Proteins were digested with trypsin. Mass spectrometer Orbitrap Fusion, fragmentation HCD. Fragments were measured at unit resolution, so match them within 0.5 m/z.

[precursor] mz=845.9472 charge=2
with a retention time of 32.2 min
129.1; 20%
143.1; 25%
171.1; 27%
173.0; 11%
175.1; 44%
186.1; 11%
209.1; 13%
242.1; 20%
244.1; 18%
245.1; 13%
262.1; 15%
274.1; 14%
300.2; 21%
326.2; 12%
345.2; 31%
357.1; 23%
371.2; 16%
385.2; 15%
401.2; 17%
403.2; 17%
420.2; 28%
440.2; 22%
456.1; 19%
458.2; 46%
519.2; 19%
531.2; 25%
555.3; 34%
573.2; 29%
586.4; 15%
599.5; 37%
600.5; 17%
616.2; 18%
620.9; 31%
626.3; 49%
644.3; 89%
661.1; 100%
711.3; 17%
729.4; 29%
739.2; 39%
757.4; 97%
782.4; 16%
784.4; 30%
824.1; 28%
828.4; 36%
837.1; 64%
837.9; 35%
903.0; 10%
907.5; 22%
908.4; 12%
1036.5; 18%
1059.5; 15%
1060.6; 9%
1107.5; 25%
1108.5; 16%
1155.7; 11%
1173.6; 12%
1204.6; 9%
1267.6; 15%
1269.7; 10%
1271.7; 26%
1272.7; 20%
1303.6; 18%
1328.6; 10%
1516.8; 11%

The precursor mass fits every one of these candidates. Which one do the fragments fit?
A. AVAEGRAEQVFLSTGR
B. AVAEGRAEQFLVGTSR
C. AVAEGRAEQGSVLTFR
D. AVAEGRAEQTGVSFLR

The answer is AVAEGRAEQFLVGTSR, option B. Matched ions (b and y): 13 for A, 17 for B, 12 for C and 12 for D.

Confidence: 99%
Peak identities:
661.1	y12 2+
837.1	precursor-H2O 2+
175.1	y1
345.2	y3-H2O
784.4	b8
420.2	y4
171.1	b2
1271.7	b12
143.1	a2
1107.5	y10
907.5	y8
1272.7	b12 isotope
242.1	b3
519.2	y5
1036.5	y9
244.1	y2-H2O
403.2	y4-NH3
371.2	b4
1108.5	y10 isotope
1059.5	b10
262.1	y2
908.4	y8 isotope
1516.8	b15
1328.6	b13
1060.6	b10 isotope